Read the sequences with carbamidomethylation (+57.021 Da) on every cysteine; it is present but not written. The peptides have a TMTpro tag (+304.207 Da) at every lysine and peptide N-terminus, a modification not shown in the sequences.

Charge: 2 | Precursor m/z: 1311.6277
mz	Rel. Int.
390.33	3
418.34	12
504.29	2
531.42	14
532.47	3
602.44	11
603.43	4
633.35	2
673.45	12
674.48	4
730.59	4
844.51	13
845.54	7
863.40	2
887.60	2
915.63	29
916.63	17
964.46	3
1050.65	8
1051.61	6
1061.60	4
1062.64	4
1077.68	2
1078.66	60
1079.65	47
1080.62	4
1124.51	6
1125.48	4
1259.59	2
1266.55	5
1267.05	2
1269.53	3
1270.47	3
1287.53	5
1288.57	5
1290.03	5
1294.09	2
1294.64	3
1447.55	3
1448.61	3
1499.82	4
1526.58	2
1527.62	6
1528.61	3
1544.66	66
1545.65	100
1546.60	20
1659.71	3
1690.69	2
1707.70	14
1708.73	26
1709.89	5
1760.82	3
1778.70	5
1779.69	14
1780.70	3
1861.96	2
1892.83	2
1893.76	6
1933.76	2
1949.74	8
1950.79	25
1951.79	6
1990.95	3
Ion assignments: 1544.66: y12; 1078.66: b8; 1079.65: b8 13C; 915.63: b7; 916.63: b7 13C; 1707.70: y13; 531.42: b2; 844.51: b6; 418.34: b1; 673.45: b4; 602.44: b3; 1949.74: y16; 1050.65: a8; 845.54: b6 13C; 1527.62: y12-NH3; 1124.51: y9; 1778.70: y14; 1287.53: y10; 674.48: b4 13C; 603.43: b3 13C; 1061.60: b8-NH3; 1125.48: y9 13C; 730.59: b5; 1269.53: y10-H2O; 532.47: b2 13C; 1528.61: y12-NH3 13C; 964.46: y8; 1760.82: y14-H2O; 390.33: a1; 1448.61: y11 13C; 1447.55: y11; 504.29: y4; 633.35: y5; 863.40: y7; 1690.69: y13-NH3; 887.60: a7; 1892.83: y15; 1526.58: y12-H2O
Putative IDs:
#1 LIAAGNAYPCYCTTEELDTR: 99%
Precursor error: -0.7 ppm
Matched intensity: 60%
Bonds covered: 15 of 19
Measured neutral mass: 2621.241 Da
Residues the ladder does not order: T14-E15, L17-R20

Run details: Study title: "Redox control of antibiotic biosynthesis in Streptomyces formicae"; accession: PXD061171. Source organism: Streptomyces formicae. Sample details: material: whole-cell biomass; medium: SFM agar; time: 5 days growth. The enzyme used for digestion was trypsin. The instrument was Orbitrap Eclipse, and the fragmentation method was CID. Low-resolution MS/MS; allow 0.5 m/z on fragment masses.